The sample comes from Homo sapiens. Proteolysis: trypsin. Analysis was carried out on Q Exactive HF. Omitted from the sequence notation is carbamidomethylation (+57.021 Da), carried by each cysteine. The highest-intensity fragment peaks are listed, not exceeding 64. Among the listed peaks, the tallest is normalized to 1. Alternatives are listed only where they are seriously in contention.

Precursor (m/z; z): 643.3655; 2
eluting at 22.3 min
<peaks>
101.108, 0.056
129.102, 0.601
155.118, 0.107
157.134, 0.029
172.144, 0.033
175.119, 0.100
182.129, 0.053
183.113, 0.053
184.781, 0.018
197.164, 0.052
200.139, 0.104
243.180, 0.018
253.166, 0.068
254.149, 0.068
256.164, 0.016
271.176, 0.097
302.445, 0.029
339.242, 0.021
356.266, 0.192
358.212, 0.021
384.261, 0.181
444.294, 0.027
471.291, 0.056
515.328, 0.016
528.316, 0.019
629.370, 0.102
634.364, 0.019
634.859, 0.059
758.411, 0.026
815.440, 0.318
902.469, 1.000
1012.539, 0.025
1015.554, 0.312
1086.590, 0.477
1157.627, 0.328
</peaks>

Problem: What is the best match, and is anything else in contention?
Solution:
1. KAAISGENAGLVR: very high, 99%

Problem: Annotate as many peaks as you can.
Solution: 101.108 -> a1; 172.144 -> a2; 175.119 -> y1; 182.129 -> b2-H2O; 183.113 -> b2-NH3; 200.139 -> b2; 243.180 -> a3; 253.166 -> b3-H2O; 254.149 -> b3-NH3; 256.164 -> int AAI; 271.176 -> b3; 356.266 -> a4; 384.261 -> b4; 444.294 -> y4; 471.291 -> b5; 515.328 -> y5; 528.316 -> b6; 629.370 -> y6; 634.364 -> precursor-H2O++; 634.859 -> precursor-NH3++; 758.411 -> y7; 815.440 -> y8; 902.469 -> y9; 1012.539 -> b11; 1015.554 -> y10; 1086.590 -> y11; 1157.627 -> y12

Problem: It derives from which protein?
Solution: Inter-alpha-trypsin inhibitor heavy chain H1 (ITIH1, P19827), residues 125 to 137.

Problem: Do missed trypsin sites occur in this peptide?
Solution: The number of missed sites is 1: after K1.

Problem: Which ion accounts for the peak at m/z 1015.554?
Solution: mz=1015.554; ion=y10; description=the last 10 residues (ISGENAGLVR), charge 1+